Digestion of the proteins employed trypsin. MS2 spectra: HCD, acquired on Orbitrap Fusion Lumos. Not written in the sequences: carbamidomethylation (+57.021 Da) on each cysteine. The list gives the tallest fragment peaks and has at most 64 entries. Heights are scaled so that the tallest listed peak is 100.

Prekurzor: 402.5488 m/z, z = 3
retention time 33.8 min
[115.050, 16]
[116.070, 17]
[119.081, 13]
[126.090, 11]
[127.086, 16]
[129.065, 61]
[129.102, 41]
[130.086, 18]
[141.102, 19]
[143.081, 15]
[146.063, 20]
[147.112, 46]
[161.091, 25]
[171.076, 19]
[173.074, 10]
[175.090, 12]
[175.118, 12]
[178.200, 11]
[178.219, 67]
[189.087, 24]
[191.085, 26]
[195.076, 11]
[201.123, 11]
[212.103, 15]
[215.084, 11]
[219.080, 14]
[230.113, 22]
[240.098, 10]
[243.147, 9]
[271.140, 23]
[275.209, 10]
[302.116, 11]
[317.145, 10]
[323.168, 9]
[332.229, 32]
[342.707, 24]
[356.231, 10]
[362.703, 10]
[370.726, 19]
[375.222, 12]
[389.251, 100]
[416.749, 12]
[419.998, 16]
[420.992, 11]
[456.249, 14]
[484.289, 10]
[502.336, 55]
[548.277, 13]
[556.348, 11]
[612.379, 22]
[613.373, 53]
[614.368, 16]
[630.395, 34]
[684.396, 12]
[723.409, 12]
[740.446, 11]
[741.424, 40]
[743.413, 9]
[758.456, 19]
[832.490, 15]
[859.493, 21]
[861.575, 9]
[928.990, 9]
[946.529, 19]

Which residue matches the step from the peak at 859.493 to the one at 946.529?
Here the gap is 87.036, a match for serine (S) with its residue mass of 87.032.

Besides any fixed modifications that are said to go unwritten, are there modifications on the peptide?
Yes, list a diglycine remnant of ubiquitin on K9.

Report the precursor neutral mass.
1204.625 Da = 3 × (m/z − 1.00728).

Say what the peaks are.
  147.112 y(1)
  389.251 y(2)
  502.336 y(3)
  630.395 y(4)
  758.456 y(5)
  859.493 y(6)
  946.529 y(7)
  129.065 b(2)
  129.102 y(1)-H2O
  130.086 y(1)-NH3
  612.379 y(4)-H2O
  613.373 y(4)-NH3
  741.424 y(5)-NH3
  317.145 int(STQ)
  484.289 int(QIK(gg))

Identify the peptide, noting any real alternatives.
GAMSTQQIK(gg)K
Assignment confidence: very strong, 99%
Close rivals: n/a

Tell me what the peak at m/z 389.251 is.
What appears at m/z 389.251 is y(2), namely the last 2 residues (KK), charge 1+.